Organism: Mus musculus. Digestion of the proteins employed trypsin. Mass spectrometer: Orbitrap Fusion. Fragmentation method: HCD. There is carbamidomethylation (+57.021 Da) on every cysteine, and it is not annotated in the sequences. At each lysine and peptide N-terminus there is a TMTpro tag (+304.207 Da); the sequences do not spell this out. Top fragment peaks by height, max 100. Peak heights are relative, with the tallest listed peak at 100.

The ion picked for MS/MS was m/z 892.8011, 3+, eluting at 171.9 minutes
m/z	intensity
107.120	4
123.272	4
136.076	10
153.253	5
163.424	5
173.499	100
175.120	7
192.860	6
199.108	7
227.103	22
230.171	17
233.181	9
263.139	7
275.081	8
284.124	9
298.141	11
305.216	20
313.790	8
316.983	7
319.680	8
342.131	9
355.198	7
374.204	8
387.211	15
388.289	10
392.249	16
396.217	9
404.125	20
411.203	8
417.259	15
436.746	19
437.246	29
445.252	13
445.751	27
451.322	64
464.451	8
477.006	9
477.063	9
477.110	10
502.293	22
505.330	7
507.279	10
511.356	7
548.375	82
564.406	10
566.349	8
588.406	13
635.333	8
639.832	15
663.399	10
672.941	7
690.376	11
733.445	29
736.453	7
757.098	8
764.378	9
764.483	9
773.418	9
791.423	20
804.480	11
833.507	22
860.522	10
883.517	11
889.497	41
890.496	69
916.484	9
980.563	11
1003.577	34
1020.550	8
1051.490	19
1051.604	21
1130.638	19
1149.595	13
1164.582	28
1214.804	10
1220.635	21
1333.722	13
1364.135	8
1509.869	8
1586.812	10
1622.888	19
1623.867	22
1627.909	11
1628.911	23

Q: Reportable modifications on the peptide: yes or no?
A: Negative.

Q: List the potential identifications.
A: SDQEGTELPEGVPEAPGIDK
ID confidence: 99%
Other candidates: none

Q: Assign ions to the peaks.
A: tag ion = 305.216 | b1 = 392.249 | y5++ = 417.259 | y1 = 451.322 | b2 = 507.279 | y2 = 566.349 | b3 = 635.333 | y4 = 736.453 | b4 = 764.378 | y5 = 833.507 | b7 = 1051.490 | y8 = 1130.638 | b8 = 1164.582
Probably mixed in: SLLDASEEAIK (2+), giving b2 = 505.330 | y2 = 564.406 | b4 = 733.445 | y4 = 764.483 | b5 = 804.480 | y6 = 980.563 | b7 = 1020.550 | y7 = 1051.604 | b8 = 1149.595 | b9 = 1220.635 | b10 = 1333.722